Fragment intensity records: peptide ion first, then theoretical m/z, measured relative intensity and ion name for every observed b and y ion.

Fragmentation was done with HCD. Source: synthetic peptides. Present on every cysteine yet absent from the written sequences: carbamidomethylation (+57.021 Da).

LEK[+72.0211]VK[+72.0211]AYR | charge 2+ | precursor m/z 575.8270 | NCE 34
175.119(40) y1; 243.134(18) b2; 338.182(14) y2; 354.706(3) y5^2; 407.239(3) b6^2; 409.219(35) y3; 443.250(34) b3; 454.764(14) y6^2; 542.318(2) b4; 609.336(83) y4
708.404(88) y5; 908.520(100) y6; 1037.563(34) y7

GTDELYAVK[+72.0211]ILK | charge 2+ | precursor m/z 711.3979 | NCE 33
147.113(17) y1; 159.076(8) b2; 260.197(16) y2; 274.103(17) b3; 373.281(16) y3; 403.146(19) b4; 516.230(5) b5; 573.397(32) y4; 632.363(1) y10^2; 638.345(1) b11^2
672.465(26) y5; 679.293(1) b6; 743.503(59) y6; 849.399(2) b8; 906.566(100) y7; 1019.650(29) y8; 1148.693(8) y9; 1162.599(1) b10; 1263.719(7) y10

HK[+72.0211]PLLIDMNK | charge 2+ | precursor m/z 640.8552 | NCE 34
147.113(24) y1; 261.156(12) y2; 331.205(10) b5^2; 338.182(100) b2; 392.196(16) y3; 507.223(17) y4; 548.319(8) b4; 620.307(11) y5; 661.403(11) b5; 733.391(8) y6
774.487(4) b6; 846.475(7) y7; 889.514(10) b7; 943.528(69) y8; 1143.644(6) y9